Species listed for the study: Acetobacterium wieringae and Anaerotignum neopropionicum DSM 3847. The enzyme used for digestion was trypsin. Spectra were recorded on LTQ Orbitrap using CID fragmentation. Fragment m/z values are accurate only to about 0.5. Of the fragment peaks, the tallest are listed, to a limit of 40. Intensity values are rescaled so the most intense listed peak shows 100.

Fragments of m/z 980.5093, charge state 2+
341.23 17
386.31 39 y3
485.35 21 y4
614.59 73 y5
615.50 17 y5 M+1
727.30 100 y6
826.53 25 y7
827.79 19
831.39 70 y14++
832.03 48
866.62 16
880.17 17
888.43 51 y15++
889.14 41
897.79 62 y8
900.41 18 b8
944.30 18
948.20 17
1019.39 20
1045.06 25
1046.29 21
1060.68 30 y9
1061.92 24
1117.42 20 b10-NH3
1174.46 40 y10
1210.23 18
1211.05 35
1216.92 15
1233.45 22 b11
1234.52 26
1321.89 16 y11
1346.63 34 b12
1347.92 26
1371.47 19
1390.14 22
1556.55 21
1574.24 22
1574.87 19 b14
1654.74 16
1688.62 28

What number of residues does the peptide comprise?
17 residues in total.

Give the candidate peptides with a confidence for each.
ALNPENFNYAVIEVNPR
Certainty: 90%

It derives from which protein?
Carbamoyl phosphate synthase large chain (carB, A0ABY6HHP3, Acetobacterium wieringae), residues 286 to 302.

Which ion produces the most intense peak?
What appears at m/z 727.30 is y6, namely the last 6 residues (IEVNPR), charge 1+.